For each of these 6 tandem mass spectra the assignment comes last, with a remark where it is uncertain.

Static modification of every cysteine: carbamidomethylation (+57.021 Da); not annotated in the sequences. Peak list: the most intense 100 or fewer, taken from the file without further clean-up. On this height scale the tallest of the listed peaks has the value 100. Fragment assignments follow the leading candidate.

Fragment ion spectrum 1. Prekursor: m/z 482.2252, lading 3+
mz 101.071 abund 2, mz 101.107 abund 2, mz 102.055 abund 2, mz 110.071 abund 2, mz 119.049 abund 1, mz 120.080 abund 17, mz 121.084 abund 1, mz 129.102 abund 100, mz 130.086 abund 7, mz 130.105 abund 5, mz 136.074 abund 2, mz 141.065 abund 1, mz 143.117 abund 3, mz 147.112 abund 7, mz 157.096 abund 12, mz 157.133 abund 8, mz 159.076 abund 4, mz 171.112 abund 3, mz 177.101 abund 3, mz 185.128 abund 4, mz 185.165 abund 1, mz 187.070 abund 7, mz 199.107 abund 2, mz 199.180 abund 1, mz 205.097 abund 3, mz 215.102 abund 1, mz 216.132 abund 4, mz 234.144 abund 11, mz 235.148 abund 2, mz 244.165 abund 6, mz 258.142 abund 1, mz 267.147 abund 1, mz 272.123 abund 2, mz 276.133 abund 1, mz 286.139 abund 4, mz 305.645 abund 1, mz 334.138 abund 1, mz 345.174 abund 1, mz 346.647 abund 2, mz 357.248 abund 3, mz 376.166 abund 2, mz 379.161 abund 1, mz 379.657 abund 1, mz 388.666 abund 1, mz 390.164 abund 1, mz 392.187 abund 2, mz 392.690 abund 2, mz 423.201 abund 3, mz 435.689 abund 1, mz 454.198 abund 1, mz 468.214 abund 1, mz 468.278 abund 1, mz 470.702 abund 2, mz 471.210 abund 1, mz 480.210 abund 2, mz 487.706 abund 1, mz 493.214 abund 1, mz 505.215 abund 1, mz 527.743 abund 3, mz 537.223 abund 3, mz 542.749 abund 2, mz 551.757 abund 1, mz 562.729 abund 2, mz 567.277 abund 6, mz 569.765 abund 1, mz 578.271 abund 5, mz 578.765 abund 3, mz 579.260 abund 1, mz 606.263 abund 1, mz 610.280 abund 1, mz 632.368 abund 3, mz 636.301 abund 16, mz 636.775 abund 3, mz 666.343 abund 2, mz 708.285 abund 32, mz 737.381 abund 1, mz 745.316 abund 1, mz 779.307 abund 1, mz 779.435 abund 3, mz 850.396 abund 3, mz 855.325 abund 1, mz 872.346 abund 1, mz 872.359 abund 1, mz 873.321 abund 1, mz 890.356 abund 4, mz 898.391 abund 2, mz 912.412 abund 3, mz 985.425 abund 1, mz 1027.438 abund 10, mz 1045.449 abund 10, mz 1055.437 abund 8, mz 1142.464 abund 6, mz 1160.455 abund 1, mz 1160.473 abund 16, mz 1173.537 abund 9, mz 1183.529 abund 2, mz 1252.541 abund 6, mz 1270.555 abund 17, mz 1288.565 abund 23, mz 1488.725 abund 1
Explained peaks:
101.107,imm K
102.055,imm E
120.080,imm F
121.084,imm F+i
129.102,a2
130.086,y1-17
130.105,a2+i
143.117,internal AV-28
147.112,y1
157.096,b2
159.076,internal DA-28
171.112,internal AV
177.101,internal GF-28
187.070,internal DA
205.097,internal GF
215.102,internal VD
216.132,y2-18
234.144,y2
235.148,y2+i
272.123,b3
286.139,internal VDA
334.138,internal GFE
345.174,y3-18
493.214,y9-18^2
542.749,y10-18^2
551.757,y10^2
567.277,y5
578.271,y11-18^2
578.765,y11-17^2
666.343,y6
708.285,b7
737.381,y7
872.346,y8-18
873.321,y8-17
890.356,y8
985.425,y9-18
1173.537,y11
1270.555,y12-18
1288.565,y12
Top candidate: GVDAVIDAVGFESK plus a calcium ion in place of two protons (+37.947 Da), site not determined
Chance of being right: 90%

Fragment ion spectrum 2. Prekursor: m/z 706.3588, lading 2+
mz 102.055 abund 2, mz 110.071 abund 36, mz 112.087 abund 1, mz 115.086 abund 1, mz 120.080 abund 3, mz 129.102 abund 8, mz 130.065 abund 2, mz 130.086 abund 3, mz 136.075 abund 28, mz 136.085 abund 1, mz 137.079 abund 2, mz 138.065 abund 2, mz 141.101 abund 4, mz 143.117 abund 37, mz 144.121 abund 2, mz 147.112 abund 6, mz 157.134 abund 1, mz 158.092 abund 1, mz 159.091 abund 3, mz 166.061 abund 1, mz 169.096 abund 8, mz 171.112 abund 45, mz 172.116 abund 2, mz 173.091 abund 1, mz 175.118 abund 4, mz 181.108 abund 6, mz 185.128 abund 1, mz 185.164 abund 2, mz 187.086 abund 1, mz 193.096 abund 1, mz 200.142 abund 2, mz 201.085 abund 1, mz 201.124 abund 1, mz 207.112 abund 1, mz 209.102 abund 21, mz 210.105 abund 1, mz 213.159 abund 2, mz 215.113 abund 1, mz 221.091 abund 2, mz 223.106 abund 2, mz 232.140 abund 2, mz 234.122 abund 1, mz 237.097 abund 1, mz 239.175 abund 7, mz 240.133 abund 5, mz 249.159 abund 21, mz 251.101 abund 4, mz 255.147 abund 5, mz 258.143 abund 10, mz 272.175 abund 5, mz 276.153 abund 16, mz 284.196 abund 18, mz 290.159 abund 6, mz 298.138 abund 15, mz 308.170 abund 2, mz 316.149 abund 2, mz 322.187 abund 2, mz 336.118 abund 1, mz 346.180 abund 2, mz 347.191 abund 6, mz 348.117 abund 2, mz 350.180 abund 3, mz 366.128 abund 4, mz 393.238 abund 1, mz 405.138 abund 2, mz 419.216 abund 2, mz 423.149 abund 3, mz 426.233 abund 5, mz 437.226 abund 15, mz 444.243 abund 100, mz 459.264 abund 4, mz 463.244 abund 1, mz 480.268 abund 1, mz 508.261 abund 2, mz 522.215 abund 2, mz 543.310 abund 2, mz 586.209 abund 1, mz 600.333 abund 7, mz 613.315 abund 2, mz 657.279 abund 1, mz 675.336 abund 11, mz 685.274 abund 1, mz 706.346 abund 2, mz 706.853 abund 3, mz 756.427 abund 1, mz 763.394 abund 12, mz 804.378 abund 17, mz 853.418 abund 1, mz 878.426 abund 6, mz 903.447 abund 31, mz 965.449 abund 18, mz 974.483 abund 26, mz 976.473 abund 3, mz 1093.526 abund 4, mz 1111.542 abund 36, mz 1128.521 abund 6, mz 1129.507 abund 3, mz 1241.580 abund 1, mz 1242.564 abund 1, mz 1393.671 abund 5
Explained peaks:
102.055,imm E
110.071,imm H
112.087,imm R-17
158.092,y1-17
159.091,imm W
175.118,y1
215.113,y2-17
232.140,y2
272.175,a2
298.138,internal VES-18
308.170,internal HAV
316.149,internal VES
322.187,internal LHA
346.180,y3
419.216,b3-18
437.226,b3
459.264,y4
480.268,a4
508.261,b4
675.336,y6
804.378,y7
903.447,y8
974.483,y9
1093.526,y10-18
1111.542,y10
Top candidate: WLHAVESELNGR with an M+1 precursor
Chance of being right: 99%
Calculated monoisotopic mass: 1409.7052 Da

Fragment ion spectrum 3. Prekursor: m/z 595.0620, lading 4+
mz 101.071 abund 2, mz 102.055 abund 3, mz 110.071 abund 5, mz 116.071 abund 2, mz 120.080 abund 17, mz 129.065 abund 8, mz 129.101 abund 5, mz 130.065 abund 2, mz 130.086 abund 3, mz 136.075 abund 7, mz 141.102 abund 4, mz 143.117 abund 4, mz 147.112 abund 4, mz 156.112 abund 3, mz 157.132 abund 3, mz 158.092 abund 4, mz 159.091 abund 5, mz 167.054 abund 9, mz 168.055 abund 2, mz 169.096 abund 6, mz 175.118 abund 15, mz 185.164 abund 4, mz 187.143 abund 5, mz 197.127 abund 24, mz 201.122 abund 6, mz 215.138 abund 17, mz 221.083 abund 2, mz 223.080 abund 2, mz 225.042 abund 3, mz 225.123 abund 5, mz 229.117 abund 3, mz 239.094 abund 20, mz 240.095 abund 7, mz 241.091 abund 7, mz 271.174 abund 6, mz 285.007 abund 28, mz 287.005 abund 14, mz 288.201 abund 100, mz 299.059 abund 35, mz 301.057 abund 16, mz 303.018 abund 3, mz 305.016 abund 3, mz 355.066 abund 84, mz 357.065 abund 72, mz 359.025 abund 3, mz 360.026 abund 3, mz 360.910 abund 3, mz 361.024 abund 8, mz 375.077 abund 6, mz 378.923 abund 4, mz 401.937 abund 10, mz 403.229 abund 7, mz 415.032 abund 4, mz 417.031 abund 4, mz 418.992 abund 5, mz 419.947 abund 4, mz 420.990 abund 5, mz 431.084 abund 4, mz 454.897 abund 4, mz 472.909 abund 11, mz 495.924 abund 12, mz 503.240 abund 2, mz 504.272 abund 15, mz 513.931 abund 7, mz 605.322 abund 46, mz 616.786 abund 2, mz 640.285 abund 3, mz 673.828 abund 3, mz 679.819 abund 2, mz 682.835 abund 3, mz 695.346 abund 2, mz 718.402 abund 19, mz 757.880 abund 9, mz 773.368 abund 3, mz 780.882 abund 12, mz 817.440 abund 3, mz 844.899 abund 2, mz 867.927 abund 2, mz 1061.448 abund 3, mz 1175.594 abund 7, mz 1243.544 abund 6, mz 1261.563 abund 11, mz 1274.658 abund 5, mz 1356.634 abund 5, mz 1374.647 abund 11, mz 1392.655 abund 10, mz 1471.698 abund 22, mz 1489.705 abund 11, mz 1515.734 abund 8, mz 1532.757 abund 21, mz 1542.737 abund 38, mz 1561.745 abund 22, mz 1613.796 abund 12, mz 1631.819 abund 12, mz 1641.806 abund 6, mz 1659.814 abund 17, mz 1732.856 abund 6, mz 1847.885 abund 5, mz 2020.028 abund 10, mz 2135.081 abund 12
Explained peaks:
101.071,imm Q
102.055,a1
158.092,y1-17
175.118,y1
215.138,a2
225.123,b2-18
271.174,y2-17
288.201,y2
403.229,y3
504.272,y4
605.322,y5
718.402,y6
1061.448,b10-18
1261.563,b12-18
1374.647,b13-18
1392.655,b13
1471.698,b14-18
1489.705,b14
1542.737,b15-18
1631.819,a16
1641.806,b16-18
1659.814,b16
2135.081,y20
Top candidate: EIDGGLQTVQLSLPAVITTDLR with a calcium ion in place of two protons (+37.947 Da); the site is not settled
Chance of being right: 40%

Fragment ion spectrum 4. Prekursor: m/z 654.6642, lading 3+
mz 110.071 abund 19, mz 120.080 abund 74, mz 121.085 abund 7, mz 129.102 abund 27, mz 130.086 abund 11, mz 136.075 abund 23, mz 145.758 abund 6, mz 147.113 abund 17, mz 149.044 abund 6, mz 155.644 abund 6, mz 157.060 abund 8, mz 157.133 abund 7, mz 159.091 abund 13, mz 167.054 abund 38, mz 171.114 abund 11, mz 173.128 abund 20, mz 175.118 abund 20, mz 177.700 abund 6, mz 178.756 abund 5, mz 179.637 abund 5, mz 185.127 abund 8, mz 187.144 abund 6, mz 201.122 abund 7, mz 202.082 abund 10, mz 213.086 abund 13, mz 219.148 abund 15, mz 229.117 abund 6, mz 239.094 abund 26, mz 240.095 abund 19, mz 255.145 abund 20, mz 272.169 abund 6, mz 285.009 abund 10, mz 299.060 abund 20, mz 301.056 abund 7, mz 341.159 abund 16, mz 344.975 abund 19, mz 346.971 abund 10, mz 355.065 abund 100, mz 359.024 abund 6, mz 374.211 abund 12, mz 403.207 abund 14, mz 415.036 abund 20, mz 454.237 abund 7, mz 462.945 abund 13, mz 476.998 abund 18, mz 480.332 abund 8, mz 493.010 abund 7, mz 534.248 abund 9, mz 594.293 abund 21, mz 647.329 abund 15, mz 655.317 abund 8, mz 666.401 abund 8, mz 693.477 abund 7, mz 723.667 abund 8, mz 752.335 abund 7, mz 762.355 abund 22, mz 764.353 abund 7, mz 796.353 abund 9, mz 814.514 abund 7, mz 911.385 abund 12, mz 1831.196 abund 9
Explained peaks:
120.080,imm F
121.085,imm F+i
157.133,a2
175.118,y1
185.127,b2
255.145,y2-17
272.169,y2
403.207,y3
534.248,y4
647.329,y5
762.355,y6
Top candidate: IADTN[Deamidated]PDLIFVDIMMPR
Chance of being right: 60%
Other contenders: IADTNPDLIFVDIMMPR with an M+1 precursor, 30%
A deamidated peptide is hard to tell from a heavier isotope of the unmodified one.

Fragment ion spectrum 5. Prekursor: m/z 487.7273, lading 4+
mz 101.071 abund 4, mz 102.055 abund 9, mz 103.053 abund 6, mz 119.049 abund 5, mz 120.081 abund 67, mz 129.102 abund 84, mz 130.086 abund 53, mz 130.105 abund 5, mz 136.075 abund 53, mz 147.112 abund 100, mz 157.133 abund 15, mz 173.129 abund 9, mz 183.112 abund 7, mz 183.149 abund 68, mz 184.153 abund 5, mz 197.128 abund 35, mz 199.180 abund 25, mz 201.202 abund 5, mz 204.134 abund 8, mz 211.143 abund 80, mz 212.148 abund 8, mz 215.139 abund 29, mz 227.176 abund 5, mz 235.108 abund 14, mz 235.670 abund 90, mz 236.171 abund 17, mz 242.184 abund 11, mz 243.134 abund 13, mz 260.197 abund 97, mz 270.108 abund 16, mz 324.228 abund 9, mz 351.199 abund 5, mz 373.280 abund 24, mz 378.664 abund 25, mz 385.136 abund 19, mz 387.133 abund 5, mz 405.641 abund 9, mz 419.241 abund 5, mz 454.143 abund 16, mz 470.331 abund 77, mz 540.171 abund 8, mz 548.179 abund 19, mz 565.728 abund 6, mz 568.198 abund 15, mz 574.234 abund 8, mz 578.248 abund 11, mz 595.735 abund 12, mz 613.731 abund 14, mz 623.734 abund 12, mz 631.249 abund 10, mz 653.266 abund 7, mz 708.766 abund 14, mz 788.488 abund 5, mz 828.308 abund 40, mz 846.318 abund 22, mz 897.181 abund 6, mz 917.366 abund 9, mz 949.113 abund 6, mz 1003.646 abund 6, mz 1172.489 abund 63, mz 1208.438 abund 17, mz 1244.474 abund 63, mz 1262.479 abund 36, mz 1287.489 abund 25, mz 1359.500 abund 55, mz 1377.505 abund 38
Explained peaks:
102.055,a1
120.081,imm F
129.102,y1-18
130.086,y1-17
130.105,y1-18+i
136.075,imm Y
147.112,y1
183.149,internal PI-28
184.153,internal PI-28+i
199.180,internal LL-28
211.143,internal PI
212.148,internal PI+i
215.139,a2
227.176,internal LL
235.670,y4^2
236.171,y4^2+i
242.184,y2-18
243.134,b2
260.197,y2
270.108,internal PGD
324.228,internal PII
373.280,y3
385.136,internal PGDD
470.331,y4
828.308,b7-18
846.318,b7
1244.474,b11-18
1262.479,b11
1359.500,b12-18
1377.505,b12
Top candidate: ELLSSYDFPGDDTPIIK, carrying a calcium ion in place of two protons (+37.947 Da) at an undetermined site
Chance of being right: 90%

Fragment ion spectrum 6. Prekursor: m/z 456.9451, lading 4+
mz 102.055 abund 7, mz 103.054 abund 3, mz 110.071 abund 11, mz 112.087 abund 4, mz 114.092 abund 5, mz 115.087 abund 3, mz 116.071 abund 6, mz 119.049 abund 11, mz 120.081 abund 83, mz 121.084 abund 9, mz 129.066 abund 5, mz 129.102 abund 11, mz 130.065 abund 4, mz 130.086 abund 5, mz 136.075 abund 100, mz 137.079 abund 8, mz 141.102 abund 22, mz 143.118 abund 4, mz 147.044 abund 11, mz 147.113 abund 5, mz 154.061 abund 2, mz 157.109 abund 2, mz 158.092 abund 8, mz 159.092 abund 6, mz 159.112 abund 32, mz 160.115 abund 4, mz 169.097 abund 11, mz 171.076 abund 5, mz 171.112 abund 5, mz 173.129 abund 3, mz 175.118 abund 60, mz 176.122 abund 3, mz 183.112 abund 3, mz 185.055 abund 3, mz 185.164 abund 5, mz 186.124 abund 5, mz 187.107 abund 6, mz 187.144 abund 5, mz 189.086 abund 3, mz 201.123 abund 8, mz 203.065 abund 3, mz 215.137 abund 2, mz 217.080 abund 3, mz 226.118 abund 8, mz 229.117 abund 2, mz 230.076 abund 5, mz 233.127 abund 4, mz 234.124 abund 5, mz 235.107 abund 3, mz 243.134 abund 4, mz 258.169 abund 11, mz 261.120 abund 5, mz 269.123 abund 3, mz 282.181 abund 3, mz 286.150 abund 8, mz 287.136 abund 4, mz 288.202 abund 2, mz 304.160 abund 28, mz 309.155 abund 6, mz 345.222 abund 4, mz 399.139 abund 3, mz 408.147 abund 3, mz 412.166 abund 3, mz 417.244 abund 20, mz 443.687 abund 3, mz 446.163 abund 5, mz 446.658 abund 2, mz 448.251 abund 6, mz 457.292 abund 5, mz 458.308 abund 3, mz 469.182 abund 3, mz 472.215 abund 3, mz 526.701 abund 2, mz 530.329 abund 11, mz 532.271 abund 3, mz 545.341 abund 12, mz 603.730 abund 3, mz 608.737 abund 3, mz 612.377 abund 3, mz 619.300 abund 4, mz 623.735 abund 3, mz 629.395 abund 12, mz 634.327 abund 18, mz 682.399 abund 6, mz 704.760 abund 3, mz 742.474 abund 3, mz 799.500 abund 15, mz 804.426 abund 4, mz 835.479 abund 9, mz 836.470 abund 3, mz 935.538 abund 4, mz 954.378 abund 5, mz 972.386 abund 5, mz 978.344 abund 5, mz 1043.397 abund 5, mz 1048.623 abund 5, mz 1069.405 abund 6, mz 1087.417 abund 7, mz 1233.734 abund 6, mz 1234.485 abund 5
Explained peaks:
102.055,imm E
112.087,imm R-17
120.081,imm F
121.084,imm F+i
129.066,internal AG
136.075,imm Y
137.079,imm Y+i
141.102,internal PA-28
157.109,y1-18
158.092,y1-17
159.112,internal SV-28
160.115,internal SV-28+i
169.097,internal PA
175.118,y1
176.122,y1+i
185.055,internal SD-18
187.107,internal SV
189.086,internal ES-28
201.123,internal VE-28
203.065,internal SD
215.137,internal LE-28
217.080,internal ES
226.118,internal PAG
229.117,internal VE
233.127,a2
243.134,internal LE
261.120,b2
286.150,y2-18
287.136,y2-17
304.160,y2
417.244,y3
472.215,b5-18
532.271,y4
608.737,y10-18^2
619.300,y5
978.344,b9
1069.405,y9-18
1087.417,y9
1234.485,y10
Top candidate: YPAGTTFDSVESDLER and a calcium ion in place of two protons (+37.947 Da), position not fixed by the fragments
Chance of being right: 90%

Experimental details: The enzyme used for digestion was trypsin. Mass spectrometer: Q Exactive. Note that fragments of known charge are reported as if singly charged.